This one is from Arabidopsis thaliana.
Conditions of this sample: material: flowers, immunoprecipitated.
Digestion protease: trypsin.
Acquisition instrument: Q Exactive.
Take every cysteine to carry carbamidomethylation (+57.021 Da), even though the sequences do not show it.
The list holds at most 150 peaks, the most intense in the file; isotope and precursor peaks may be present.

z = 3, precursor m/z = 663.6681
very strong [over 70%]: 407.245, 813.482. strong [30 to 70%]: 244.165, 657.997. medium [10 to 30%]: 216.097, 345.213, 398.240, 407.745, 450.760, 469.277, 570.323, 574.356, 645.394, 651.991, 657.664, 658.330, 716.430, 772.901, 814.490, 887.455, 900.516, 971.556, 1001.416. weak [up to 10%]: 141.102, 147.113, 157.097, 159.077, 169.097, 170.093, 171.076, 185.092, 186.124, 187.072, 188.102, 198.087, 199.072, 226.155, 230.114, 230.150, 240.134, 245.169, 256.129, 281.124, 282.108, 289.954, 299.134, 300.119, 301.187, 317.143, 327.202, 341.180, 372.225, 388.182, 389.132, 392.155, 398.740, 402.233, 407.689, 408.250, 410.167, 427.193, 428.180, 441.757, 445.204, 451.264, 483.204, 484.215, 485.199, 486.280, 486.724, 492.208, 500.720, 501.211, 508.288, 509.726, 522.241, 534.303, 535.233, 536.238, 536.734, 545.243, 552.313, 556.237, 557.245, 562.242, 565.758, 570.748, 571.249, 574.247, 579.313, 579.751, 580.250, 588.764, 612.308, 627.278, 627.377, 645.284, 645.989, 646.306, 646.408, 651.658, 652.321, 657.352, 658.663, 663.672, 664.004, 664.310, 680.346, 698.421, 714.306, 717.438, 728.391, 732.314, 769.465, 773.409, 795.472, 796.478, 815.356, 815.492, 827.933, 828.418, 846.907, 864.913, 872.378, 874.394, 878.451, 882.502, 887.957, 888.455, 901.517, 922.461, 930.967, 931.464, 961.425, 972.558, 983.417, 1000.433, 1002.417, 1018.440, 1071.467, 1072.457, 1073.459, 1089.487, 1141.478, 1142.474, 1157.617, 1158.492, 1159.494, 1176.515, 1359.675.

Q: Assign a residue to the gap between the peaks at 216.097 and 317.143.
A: Gap of 101.046 observed, consistent with residue mass 101.048 for threonine (T).

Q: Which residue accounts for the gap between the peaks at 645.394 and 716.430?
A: A residue mass of 71.037, that of alanine (A), matches the observed gap of 71.036.

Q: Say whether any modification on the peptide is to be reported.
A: Modifications to report: none.

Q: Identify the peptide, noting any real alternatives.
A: QSTQGKSDGEASPAATKTPK
Conf.: almost certain
Alternatives: none

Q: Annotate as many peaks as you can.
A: internal PA-CO = 141.10, y1 = 147.11, internal SP-CO = 157.10, internal AS = 159.08, internal PA = 169.10, internal SP = 185.09, internal GK = 186.12, internal GE = 187.07, a2 = 188.10, b2-H2O = 198.09, b2-NH3 = 199.07, b2 = 216.10, y2-H2O = 226.16, internal TQ = 230.11, internal TK = 230.15, internal PAA = 240.13, y2 = 244.17, y2 iso1 = 245.17, internal ASP = 256.13, b3-H2O = 299.13, b3-NH3 = 300.12, internal ATK = 301.19, b3 = 317.14, y3-H2O = 327.20, internal PAAT = 341.18, y3 = 345.21, internal AATK = 372.23, internal GKSD = 388.18, internal SDGE = 389.13, y8-H2O++ = 398.24, y8-H2O++ iso1 = 398.74, internal ATKT = 402.23, y8++ = 407.25, b8-H2O++ = 407.69, y8++ iso1 = 407.75, y8++ iso2 = 408.25, b4-H2O = 427.19, b4-NH3 = 428.18, y9-H2O++ = 441.76, b4 = 445.20, y9++ = 450.76, y9++ iso1 = 451.26, internal PAATK = 469.28, b5-H2O = 484.22, b5-NH3 = 485.20, y10++ = 486.28, b10-H2O++ = 500.72, b10-NH3++ = 501.21, b10++ = 509.73, b11-H2O++ = 536.24, b11++ = 545.24, internal PAATKT = 570.32, y5 = 574.36, y12++ = 579.31, b12-H2O++ = 579.75, b12-H2O++ iso1 = 580.25, b12++ = 588.76, b6-H2O = 612.31, y6-H2O = 627.38, y6 = 645.39, prec-H2O+++ = 657.66, prec-H2O+++ iso1 = 658.00, prec-H2O+++ iso2 = 658.33, prec-H2O+++ iso3 = 658.66, prec+++ = 663.67, prec+++ iso1 = 664.00, y14++ = 680.35, y7-H2O = 698.42, y7 = 716.43, y7 iso1 = 717.44, y16++ = 772.90, y16++ iso1 = 773.41, y8-H2O = 795.47, y8-H2O iso1 = 796.48, y8 = 813.48, y8 iso1 = 814.49, b8-NH3 = 815.36, y8 iso2 = 815.49, y17-NH3++ = 828.42, b18-NH3++ = 864.91, b9-NH3 = 872.38, y18-H2O++ = 878.45, y9-H2O = 882.50, y18++ = 887.46, y18++ iso1 = 887.96, y18++ iso2 = 888.46, y9 = 900.52, y9 iso1 = 901.52, y19-NH3++ = 922.46, y19++ = 930.97, y19++ iso1 = 931.46, y10 = 971.56, y10 iso1 = 972.56, b10-H2O = 1000.43, b10-NH3 = 1001.42, b10-NH3 iso1 = 1002.42, b10 = 1018.44, b11-H2O = 1071.47, b11-NH3 = 1072.46, b11-NH3 iso1 = 1073.46, b11 = 1089.49, y12 = 1157.62, b12-H2O = 1158.49, b12-NH3 = 1159.49, b12 = 1176.52, y14 = 1359.68

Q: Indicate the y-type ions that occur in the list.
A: y1, y2, y3, y5, y6, y7, y8, y9, y10, y12, y14, y16, y18 and y19.